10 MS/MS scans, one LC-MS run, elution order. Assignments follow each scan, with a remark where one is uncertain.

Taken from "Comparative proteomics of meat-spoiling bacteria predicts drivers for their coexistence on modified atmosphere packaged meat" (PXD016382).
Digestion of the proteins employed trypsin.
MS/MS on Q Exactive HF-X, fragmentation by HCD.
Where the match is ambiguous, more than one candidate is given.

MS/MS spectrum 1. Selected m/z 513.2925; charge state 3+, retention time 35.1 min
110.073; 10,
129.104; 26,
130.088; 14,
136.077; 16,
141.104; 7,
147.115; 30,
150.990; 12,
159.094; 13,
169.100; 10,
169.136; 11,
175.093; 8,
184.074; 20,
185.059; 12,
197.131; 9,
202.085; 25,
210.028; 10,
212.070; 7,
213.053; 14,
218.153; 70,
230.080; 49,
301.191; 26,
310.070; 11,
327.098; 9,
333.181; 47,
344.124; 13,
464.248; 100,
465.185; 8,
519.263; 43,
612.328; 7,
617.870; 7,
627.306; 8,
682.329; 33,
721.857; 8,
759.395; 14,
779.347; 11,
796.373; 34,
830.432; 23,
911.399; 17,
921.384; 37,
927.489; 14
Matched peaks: y(1) (147.115) | y(11)++ (617.870) | y(1)-NH3 (130.088) | a(2) (175.093) | immonium H (110.073)
Top hit: MATPTIAEPHTLKK 0.60
Precursor neutral mass: 1536.856 Da

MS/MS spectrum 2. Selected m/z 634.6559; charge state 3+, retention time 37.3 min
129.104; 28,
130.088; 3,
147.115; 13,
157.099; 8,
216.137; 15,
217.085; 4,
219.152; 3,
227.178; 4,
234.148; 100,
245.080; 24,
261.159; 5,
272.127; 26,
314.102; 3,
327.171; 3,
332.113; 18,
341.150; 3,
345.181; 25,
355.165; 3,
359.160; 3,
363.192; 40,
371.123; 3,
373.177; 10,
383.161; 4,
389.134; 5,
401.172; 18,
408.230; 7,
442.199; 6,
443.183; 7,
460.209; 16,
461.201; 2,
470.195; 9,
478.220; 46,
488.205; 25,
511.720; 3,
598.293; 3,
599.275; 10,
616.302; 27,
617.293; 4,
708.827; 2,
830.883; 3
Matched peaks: y(1) (147.115) | y(13)++ (708.827) | y(15)++ (830.883) | y(1)-NH3 (130.088)
Top hit: KLLMLSDDDHSNSPTTK 0.60
Precursor neutral mass: 1900.946 Da

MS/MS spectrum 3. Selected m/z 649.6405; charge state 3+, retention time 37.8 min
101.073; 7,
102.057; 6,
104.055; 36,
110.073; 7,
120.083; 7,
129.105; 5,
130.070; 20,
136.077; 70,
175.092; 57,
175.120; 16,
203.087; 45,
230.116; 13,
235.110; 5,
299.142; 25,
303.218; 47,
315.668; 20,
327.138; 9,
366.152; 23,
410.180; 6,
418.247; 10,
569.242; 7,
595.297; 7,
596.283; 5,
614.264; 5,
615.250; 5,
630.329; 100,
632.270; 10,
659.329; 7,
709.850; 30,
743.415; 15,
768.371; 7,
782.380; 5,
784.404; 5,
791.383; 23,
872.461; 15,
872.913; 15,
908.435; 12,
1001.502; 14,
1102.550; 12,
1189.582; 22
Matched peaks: y(1) (175.120) | y(2) (303.218) | y(3) (418.247) | y(5) (630.329) | y(5)++ (315.668) | y(6) (743.415) | y(7) (872.461) | y(8) (1001.502) | y(9) (1102.550) | y(10) (1189.582) | y(10)++ (595.297) | y(11)++ (659.329) | y(12)++ (709.850) | y(13)++ (791.383) | y(14)++ (872.913) | y(15)++ (908.435) | b(2) (203.087) | b(3) (366.152) | y(13)-H2O++ (782.380) | a(2) (175.092) | int(TQ) (230.116) | int(AY) (235.110) | int(YY-CO) (299.142) | int(YY) (327.138) | immonium Q (101.073) | immonium E (102.057) | immonium M (104.055) | immonium Y (136.077)
Top hit: MAYYTQSTEEIPDDKR 0.99
Matched intensity: 88% | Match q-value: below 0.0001 | Precursor neutral mass: 1945.900 Da

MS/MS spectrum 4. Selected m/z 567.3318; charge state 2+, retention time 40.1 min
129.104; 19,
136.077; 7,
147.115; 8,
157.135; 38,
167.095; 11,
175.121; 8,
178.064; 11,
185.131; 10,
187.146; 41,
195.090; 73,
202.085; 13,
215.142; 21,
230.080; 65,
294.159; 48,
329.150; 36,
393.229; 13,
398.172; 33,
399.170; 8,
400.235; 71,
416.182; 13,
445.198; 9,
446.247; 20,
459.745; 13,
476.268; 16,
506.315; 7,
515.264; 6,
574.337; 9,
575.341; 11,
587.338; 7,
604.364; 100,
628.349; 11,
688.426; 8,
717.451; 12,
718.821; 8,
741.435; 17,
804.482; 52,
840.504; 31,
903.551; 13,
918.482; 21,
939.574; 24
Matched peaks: y(1) (175.121) | y(4) (400.235) | y(5) (515.264) | y(6) (628.349) | y(7) (741.435) | y(8) (840.504) | y(9) (939.574) | b(2) (195.090) | b(3) (294.159) | b(4) (393.229) | b(5) (506.315) | a(2) (167.095)
Top hit: GHVVLLDPAGR 0.99
Matched intensity: 34% | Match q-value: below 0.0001 | Precursor neutral mass: 1132.649 Da
Looks chimeric with: NDVSIPGFRK (2+, m/z 566.82): y(1) (147.115) | b(2) (230.080) | b(3) (329.150) | b(4) (416.182) | y(5) (604.364) | y(6) (717.451) | y(7) (804.482) | y(8) (903.551)

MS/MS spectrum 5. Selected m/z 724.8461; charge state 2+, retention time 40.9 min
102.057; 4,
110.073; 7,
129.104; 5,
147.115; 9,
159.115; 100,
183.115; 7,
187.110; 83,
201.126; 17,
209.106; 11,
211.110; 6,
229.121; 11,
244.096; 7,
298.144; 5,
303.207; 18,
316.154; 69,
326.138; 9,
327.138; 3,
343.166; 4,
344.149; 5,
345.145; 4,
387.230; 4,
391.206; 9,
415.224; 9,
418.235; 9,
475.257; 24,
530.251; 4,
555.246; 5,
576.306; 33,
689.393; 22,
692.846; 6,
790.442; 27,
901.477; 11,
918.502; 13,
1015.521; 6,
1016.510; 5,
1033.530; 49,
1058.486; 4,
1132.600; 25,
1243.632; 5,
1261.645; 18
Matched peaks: y(1) (147.115) | y(3) (391.206) | b(2) (209.106) | b(9) (1058.486) | immonium H (110.073)
Top hit: HAFDLQSMQPM[Oxidation]K 0.85
Matched intensity: 6% | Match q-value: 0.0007 | Precursor neutral mass: 1447.678 Da

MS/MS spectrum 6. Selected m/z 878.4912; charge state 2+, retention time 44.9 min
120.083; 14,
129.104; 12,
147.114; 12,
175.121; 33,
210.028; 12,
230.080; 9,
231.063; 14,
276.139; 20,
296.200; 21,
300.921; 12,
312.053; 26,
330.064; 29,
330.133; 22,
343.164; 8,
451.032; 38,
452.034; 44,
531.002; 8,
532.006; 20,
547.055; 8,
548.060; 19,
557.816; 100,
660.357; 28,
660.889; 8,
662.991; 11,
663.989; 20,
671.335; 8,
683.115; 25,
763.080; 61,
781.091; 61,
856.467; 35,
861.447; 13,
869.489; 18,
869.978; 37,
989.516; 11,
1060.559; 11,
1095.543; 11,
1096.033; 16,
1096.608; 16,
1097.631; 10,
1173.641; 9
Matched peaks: y(1) (175.121) | y(5) (660.357) | y(9)++ (557.816) | b(10) (1096.608) | b(3)-H2O (296.200) | p-H2O++ (869.489) | p-NH3++ (869.978)
Top hit: LTVVNDQLGRPTWTR 0.60
Precursor neutral mass: 1754.968 Da

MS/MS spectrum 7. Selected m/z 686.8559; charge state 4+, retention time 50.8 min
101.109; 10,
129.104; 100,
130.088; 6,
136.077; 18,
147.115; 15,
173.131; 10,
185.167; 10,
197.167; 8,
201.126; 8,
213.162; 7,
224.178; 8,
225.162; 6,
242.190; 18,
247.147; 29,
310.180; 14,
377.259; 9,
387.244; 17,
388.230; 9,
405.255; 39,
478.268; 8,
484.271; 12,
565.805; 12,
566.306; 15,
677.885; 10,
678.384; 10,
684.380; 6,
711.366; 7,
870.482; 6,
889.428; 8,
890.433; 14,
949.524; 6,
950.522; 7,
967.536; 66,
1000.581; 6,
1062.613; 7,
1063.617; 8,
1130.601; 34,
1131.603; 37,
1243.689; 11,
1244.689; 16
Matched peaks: y(4) (484.271) | b(2) (213.162) | b(7) (711.366) | a(2) (185.167) | immonium Y (136.077)
Top hit: VLSQGEPDFVQLVEANKYQDHATR 0.60
Precursor neutral mass: 2743.394 Da

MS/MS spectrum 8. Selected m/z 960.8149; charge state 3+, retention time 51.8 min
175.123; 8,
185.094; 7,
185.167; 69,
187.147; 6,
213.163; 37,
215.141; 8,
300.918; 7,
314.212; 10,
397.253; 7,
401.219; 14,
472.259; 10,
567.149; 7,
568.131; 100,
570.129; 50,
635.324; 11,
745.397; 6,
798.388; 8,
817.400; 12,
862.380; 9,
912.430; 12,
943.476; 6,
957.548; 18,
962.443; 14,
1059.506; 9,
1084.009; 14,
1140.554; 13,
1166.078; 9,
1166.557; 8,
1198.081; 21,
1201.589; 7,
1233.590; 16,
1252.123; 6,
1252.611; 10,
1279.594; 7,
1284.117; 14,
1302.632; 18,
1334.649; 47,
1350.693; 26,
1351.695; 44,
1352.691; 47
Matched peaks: y(1) (175.123) | y(3) (401.219) | y(4) (472.259) | y(5) (635.324) | y(6) (798.388) | y(7) (912.430) | y(8) (1059.506) | y(10) (1279.594) | y(16)++ (962.443) | y(18)++ (1084.009) | y(19)++ (1140.554) | y(20)++ (1198.081) | y(21)++ (1233.590) | y(22)++ (1284.117) | y(23)++ (1334.649) | b(2) (213.163) | b(3) (314.212) | b(9) (957.548) | y(20)-CH4SO++ (1166.078) | y(21)-CH4SO++ (1201.589) | y(23)-CH4SO++ (1302.632) | b(4)-H2O (397.253) | a(2) (185.167)
Top hit: VITTADISRPGLEM[Oxidation]TGYFNYYAPER 0.99
Matched intensity: 52% | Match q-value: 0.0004 | Protein match: HPr kinase/phosphorylase (hprK, A0AB35FYP4) | Precursor neutral mass: 2879.423 Da

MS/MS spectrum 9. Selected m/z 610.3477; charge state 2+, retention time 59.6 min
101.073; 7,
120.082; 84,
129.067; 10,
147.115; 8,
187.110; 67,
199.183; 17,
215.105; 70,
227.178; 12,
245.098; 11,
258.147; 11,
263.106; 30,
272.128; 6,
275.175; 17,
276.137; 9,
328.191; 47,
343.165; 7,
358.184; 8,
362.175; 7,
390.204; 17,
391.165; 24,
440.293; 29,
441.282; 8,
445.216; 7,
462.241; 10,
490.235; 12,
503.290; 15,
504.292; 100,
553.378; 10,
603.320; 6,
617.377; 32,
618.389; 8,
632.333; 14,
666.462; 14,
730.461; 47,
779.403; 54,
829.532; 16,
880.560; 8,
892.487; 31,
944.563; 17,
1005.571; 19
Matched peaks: y(1) (147.115) | y(4) (504.292) | y(5) (617.377) | y(6) (730.461) | y(7) (829.532) | y(8) (944.563) | b(2) (129.067) | b(3) (276.137) | b(4) (391.165) | b(5) (490.235) | b(6) (603.320) | y(4)-CH4SO (440.293) | y(5)-CH4SO (553.378) | y(6)-CH4SO (666.462) | y(8)-CH4SO (880.560) | a(2) (101.073) | a(5) (462.241) | int(DV-CO) (187.110) | int(LL-CO) (199.183) | int(DV) (215.105) | int(LL) (227.178) | int(PM[Oxidation]) (245.098) | int(FD) (263.106) | int(DVL) (328.191) | int(LPM[Oxidation]) (358.184) | int(FDV) (362.175) | immonium F (120.082)
Top hit: GAFDVLLPM[Oxidation]IK 0.99
Matched intensity: 77% | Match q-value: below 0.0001 | Precursor neutral mass: 1218.681 Da

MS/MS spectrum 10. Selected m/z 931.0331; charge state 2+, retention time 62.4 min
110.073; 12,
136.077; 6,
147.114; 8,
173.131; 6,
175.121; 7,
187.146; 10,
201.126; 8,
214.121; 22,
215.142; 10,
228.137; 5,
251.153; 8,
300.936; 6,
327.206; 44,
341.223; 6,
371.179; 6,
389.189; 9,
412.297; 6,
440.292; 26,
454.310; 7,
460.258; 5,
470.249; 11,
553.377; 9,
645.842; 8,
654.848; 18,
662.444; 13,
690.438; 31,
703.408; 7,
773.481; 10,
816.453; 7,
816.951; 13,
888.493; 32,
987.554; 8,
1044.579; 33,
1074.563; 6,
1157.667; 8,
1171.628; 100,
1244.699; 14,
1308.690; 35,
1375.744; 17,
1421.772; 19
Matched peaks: y(1) (175.121) | y(6) (773.481) | y(10) (1171.628) | y(11) (1308.690) | y(11)++ (654.848) | y(12) (1421.772) | b(2) (214.121) | b(3) (327.206) | b(4) (440.292) | b(5) (553.377) | b(6) (690.438) | y(11)-H2O++ (645.842) | a(4) (412.297) | a(6) (662.444) | int(NL) (228.137) | int(LH) (251.153) | int(NLI) (341.223) | int(NLIL) (454.310) | immonium H (110.073)
Top hit: VNLILHPADDLMQILR 0.99
Matched intensity: 63% | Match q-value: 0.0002 | Precursor neutral mass: 1860.052 Da
Looks chimeric with: SIMGVMSLGVGQGADVTIK (2+, m/z 932.00): y(1) (147.114) | b(2) (201.126) | b(4) (389.189) | y(7) (703.408) | y(9) (888.493) | y(10) (987.554) | y(11) (1044.579) | y(12) (1157.667) | y(13) (1244.699) | y(14) (1375.744)